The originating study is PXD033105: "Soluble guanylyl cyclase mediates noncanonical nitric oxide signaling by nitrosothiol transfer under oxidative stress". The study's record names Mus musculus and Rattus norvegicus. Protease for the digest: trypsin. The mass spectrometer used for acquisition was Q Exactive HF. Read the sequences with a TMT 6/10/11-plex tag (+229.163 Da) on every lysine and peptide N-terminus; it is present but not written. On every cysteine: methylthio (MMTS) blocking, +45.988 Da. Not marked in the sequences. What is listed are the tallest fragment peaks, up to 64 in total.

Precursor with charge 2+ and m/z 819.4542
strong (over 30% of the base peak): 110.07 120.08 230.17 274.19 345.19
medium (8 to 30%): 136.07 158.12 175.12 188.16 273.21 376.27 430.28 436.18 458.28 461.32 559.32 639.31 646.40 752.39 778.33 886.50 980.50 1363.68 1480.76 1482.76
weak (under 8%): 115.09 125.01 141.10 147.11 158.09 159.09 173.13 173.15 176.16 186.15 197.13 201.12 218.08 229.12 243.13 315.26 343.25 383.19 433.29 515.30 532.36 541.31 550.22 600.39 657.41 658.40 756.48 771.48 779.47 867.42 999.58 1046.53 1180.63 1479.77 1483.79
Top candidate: DITVLDLGCGK
Certainty: 99%
Formula: C65[13C]8H126N14[15N]2O21S2; Calculated monoisotopic mass: 1636.8934 Da; Precursor mass error: +0.3 ppm; Explained intensity: 45%; Order not fixed by the main ion series: G8-C9
Identified fragments:
376.27  y1
433.29  y2
639.31  y4
752.39  y5
867.42  y6
980.50  y7
1180.63  y9
345.19  b1
458.28  b2
559.32  b3
658.40  b4
771.48  b5
886.50  b6
999.58  b7
541.31  b3-H2O
430.28  a2
230.17  cleaved tag